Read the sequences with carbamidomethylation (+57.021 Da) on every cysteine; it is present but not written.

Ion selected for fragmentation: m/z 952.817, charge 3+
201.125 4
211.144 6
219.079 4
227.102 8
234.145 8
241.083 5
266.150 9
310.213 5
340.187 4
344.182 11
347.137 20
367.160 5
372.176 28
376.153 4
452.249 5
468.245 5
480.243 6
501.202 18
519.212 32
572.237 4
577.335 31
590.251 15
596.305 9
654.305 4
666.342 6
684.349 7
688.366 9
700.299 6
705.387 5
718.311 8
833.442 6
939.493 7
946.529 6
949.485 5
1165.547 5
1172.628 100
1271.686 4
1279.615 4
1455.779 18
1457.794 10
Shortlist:
- [+42.0106]-TDIM[+15.9949]AQPIVTEGSPSVPELQQPFVSK (prob. 90%)
Chemical formula: C126H202N30O43S
Calculated monoisotopic mass: 2855.4263 Da
Matched intensity: 85%
Backbone bonds with an ion: 12 of 25
Observed mass: 2855.429 Da
Annotated peaks:
  234.15 y(2)
  577.34 y(5)
  705.39 y(6)
  833.44 y(7)
  946.53 y(8)
  1172.63 y(10)
  1271.69 y(11)
  1455.78 y(13)
  372.18 b(3)
  519.21 b(4)
  590.25 b(5)
  718.31 b(6)
  688.37 y(6)-NH3
  241.08 b(2)-H2O
  501.20 b(4)-H2O
  572.24 b(5)-H2O
  654.31 b(6)-CH4SO
  700.30 b(6)-H2O
  344.18 a(3)
  201.13 int VT
  211.14 int PI
  219.08 int M[+15.9949]A
  227.10 int PE
  310.21 int PIV
  340.19 int PEL
  347.14 int M[+15.9949]AQ
  376.15 int DIM[+15.9949]
  468.25 int PELQ
  596.31 int PELQQ

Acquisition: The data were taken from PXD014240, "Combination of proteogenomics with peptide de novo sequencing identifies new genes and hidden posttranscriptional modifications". The sample derives from Sordaria macrospora. The sample: strain: R19027 (wild type); genotype: wild type; genome: PRJNA391581; material: mycelium; time: 7 days; medium: BMM liquid medium; method: trypsin digestion, pH 8. Enzyme used for proteolysis: trypsin.